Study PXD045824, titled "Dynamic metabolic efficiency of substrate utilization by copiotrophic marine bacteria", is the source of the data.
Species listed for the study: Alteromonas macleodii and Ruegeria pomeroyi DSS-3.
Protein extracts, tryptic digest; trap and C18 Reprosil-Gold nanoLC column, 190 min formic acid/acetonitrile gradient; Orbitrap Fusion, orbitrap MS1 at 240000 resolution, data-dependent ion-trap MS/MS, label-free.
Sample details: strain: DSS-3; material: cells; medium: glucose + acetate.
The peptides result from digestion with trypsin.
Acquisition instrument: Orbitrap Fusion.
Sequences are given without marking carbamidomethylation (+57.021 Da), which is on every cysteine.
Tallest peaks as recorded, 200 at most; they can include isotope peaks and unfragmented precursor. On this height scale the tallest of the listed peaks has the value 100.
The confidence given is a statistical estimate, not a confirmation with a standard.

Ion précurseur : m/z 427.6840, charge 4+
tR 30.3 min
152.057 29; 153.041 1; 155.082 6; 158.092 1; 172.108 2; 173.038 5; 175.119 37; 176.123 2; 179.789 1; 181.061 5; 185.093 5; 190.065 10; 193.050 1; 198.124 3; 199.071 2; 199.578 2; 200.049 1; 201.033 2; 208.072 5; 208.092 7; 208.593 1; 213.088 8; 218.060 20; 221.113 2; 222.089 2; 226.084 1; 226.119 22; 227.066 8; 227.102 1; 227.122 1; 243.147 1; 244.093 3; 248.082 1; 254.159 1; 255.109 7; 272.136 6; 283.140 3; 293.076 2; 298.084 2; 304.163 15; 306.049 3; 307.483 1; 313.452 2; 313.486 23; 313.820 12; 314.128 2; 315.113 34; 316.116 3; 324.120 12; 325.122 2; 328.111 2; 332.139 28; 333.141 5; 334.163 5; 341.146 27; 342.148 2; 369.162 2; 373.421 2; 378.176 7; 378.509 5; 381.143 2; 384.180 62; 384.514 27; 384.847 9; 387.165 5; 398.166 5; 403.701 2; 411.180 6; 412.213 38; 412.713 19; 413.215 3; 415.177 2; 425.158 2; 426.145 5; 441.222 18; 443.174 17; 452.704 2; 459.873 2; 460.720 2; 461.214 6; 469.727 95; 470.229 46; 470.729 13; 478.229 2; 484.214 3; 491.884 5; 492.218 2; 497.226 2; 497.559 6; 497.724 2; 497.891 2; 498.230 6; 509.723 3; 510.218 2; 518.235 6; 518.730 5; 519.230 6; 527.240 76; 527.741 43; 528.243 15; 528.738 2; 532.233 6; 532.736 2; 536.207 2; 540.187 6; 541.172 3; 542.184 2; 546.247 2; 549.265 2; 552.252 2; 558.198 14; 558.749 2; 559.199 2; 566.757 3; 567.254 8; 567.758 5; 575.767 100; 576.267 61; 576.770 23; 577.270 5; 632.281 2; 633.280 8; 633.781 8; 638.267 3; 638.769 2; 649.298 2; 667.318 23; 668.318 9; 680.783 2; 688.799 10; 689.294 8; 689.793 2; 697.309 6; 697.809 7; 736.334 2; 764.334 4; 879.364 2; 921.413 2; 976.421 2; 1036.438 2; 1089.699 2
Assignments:
175.12  y1
304.16  y2
441.22  y3
221.11  y3²⁺
667.32  y5
334.16  y5²⁺
412.21  y6²⁺
469.73  y7²⁺
313.49  y7³⁺
527.24  y8²⁺
575.77  y9²⁺
384.18  y9³⁺
633.28  y10²⁺
697.31  y11²⁺
497.56  y12³⁺
373.42  y12⁴⁺
218.06  b2
315.11  b3
443.17  b4
558.20  b5
158.09  y1-NH3
552.25  y4-H2O
403.70  y6-NH3²⁺
921.41  y7-NH3
460.72  y7-H2O²⁺
461.21  y7-NH3²⁺
1036.44  y8-NH3
518.24  y8-H2O²⁺
518.73  y8-NH3²⁺
566.76  y9-H2O²⁺
567.25  y9-NH3²⁺
688.80  y11-NH3²⁺
200.05  b2-H2O
425.16  b4-H2O
540.19  b5-H2O
541.17  b5-NH3
190.07  a2
415.18  a4
155.08  GP internal
185.09  DP-CO internal
198.12  PQ-CO internal
213.09  DP internal
226.12  PQ internal
227.10  PE internal
244.09  QD internal
272.14  DR internal
283.14  GPQ internal
341.15  PQD internal
387.17  DDR internal
398.17  GPQD internal
484.21  PDDR internal
498.23  DRPE internal
176.12  y1 13C
227.12  PQ internal 13C
313.82  y7³⁺ 13C
316.12  b3 13C
342.15  PQD internal 13C
384.51  y9³⁺ 13C
384.85  y9³⁺ 13C2
412.71  y6²⁺ 13C
413.22  y6²⁺ 13C2
470.23  y7²⁺ 13C
470.73  y7²⁺ 13C2
497.89  y12³⁺ 13C
519.23  y8-NH3²⁺ 13C
527.74  y8²⁺ 13C
528.24  y8²⁺ 13C2
559.20  b5 13C
567.76  y9-NH3²⁺ 13C
576.27  y9²⁺ 13C
576.77  y9²⁺ 13C2
577.27  y9²⁺ 13C3
633.78  y10²⁺ 13C
668.32  y5 13C
689.29  y11-NH3²⁺ 13C
689.79  y11-NH3²⁺ 13C2
697.81  y11²⁺ 13C
Match: CGPQDPDDRPEHER (prob. 99%)
Molecular formula: C67H102N24O27S | Monoisotopic mass: 1706.7067 Da | Share of listed intensity explained: 82% | Cleavages seen: 11 of 13 | Protein: L-asparaginase, thermolabile family (SPO3349, Q5LN63) | Location: 107-120 | Species: Ruegeria pomeroyi | Observed mass: 1706.707 Da | Stretches of unproven order: C1-G2, P10-E11